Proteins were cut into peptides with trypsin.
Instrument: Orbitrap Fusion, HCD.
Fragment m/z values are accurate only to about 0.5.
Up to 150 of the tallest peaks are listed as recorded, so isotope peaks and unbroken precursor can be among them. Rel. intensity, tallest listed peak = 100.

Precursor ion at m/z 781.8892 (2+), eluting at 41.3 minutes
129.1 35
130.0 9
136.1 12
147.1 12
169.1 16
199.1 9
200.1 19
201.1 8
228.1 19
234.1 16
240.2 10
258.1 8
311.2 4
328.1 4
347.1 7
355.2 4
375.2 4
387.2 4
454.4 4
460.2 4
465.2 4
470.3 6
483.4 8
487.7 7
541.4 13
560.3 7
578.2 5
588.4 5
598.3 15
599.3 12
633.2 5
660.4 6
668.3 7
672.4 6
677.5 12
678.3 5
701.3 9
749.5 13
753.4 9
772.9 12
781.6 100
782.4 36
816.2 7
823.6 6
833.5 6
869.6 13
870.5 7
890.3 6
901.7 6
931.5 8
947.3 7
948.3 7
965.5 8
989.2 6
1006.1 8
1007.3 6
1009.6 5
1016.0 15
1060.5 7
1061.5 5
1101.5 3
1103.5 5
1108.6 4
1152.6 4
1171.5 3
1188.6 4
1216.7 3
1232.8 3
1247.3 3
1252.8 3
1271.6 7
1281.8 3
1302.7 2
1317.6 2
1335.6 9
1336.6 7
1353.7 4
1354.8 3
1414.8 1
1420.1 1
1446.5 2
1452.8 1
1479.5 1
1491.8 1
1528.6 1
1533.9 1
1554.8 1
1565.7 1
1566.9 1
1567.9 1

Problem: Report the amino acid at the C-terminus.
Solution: S, serine.

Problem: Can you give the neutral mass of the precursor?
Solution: That works out to 1561.764 Da: (m/z − 1.00728) × 2.

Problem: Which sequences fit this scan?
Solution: VQM[Oxidation]QEDDIQLLKS, probability 0.99

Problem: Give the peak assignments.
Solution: y2 at 234.1 | y4 at 460.2 | y5 at 588.4 | y6 at 701.3 | y7 at 816.2 | y8 at 931.5 | y9 at 1060.5 | y10 at 1188.6 | y11 at 1335.6 | y11^2 at 668.3 | b2 at 228.1 | b3 at 375.2 | b9 at 1103.5 | b10 at 1216.7 | y10-NH3 at 1171.5 | y11-H2O at 1317.6 | y12-NH3 at 1446.5 | a2 at 200.1 | parent-H2O^2 at 772.9 | y9 13C at 1061.5 | y11 13C at 1336.6